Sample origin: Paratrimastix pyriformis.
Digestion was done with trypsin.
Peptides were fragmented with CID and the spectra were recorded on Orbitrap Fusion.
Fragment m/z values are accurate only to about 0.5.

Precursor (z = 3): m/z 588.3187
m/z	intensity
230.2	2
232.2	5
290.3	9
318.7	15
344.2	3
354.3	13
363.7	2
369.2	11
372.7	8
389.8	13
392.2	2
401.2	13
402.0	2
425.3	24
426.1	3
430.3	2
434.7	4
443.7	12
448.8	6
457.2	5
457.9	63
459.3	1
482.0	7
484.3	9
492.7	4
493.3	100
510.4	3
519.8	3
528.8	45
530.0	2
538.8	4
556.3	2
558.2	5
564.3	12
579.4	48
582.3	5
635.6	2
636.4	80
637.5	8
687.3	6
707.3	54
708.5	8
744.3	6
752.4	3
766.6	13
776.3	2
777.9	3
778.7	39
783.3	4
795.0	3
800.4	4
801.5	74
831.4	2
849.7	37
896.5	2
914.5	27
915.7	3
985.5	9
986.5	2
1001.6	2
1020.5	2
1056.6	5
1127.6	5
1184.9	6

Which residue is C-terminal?
Arginine, R.

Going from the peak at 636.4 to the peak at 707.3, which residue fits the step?
The spacing comes out at 70.9. That corresponds to alanine (A), residue mass 71.0.

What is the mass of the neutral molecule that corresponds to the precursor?
1761.934 Da [(m/z − 1.00728) × 3].

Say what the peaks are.
232.2 = y2 +GR | 369.2 = y3 +H | 579.4 = y5 +PL | 290.3 = y5++ | 636.4 = y6 +G | 318.7 = y6++ | 707.3 = y7 +A | 354.3 = y7++ | 389.8 = y8++ +A | 849.7 = y9 +A | 425.3 = y9++ | 482.0 = y10++ +I | 510.4 = y11++ +G | 538.8 = y12++ +G | 558.2 = b3 +[TMT6plex]-AEQ | 687.3 = b4 +E | 744.3 = b5 +G | 801.5 = b6 +G | 401.2 = b6++ | 914.5 = b7 +I | 457.9 = b7++ | 985.5 = b8 +A | 493.3 = b8++ | 1056.6 = b9 +A | 528.8 = b9++ | 1127.6 = b10 +A | 564.3 = b10++ | 766.6 = b14++ | 795.0 = b15++ +G | 783.3 = b6-H2O | 484.3 = b8-H2O++ | 519.8 = b9-H2O++ | 637.5 = y6 iso1 | 708.5 = y7 iso1 | 915.7 = b7 iso1 | 986.5 = b8 iso1

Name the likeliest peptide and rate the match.
[TMT6plex]-AEQEGGIAAAGPLHGR (99%)

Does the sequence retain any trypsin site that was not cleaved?
None.

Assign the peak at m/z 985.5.
What appears at m/z 985.5 is b8, namely the first 8 residues (AEQEGGIA), charge 1+.

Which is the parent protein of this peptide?
Pre-mRNA-splicing factor RBM22 (PAPYR_4879, A0ABQ8UN12), residues 120 to 135.